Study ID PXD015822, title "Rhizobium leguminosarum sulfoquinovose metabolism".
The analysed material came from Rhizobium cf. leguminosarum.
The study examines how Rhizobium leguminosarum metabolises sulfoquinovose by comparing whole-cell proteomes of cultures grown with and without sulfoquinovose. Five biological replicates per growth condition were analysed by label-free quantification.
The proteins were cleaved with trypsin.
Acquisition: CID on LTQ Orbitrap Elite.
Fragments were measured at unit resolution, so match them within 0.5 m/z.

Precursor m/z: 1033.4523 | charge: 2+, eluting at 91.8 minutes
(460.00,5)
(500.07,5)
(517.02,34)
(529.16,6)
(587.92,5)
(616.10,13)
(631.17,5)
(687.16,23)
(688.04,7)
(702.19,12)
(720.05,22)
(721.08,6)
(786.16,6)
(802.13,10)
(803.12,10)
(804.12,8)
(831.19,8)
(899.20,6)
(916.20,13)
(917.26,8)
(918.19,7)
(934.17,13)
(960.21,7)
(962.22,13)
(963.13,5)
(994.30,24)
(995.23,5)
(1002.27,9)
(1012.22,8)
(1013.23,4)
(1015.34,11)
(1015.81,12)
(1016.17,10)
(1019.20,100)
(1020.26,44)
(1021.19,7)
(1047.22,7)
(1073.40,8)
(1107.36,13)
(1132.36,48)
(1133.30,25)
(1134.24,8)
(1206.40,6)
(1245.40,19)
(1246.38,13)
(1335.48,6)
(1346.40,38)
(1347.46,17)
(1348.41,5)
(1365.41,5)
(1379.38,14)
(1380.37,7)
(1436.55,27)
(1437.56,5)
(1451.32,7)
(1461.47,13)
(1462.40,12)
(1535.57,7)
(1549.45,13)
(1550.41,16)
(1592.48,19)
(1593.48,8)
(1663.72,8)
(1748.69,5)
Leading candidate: PDNFMDTLLGC[+57.0215]DAVGGNNR
Conf.: confident, 99%
Modified residues: carbamidomethylation on C11 | Elemental formula: C84H132N26O31S2 | Mass error: -4.5 ppm | Intensity explained: 70% | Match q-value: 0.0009 | Measured neutral mass: 2064.890 Da | Termini: one end was not made by the enzyme | Stretches of unproven order: P1-F4, G16-R19
Peak annotations:
ion	m/z
y4	460.00
y5-NH3	500.07
y5	517.02
b5-NH3	587.92
y6	616.10
y7	687.16
y7 M+1	688.04
b6-H2O	702.19
b6	720.05
b6 M+1	721.08
y8	802.13
b8-H2O	916.20
b8	934.17
y9	962.22
y9 M+1	963.13
y10-NH3	1002.27
y10	1019.20
y10 M+1	1020.26
b9	1047.22
y11	1132.36
y11 M+1	1133.30
y12	1245.40
y12 M+1	1246.38
y13	1346.40
y13 M+1	1347.46
b12	1379.38
b12 M+1	1380.37
y14	1461.47
y14 M+1	1462.40
b14	1549.45
b14 M+1	1550.41
y15	1592.48
y15 M+1	1593.48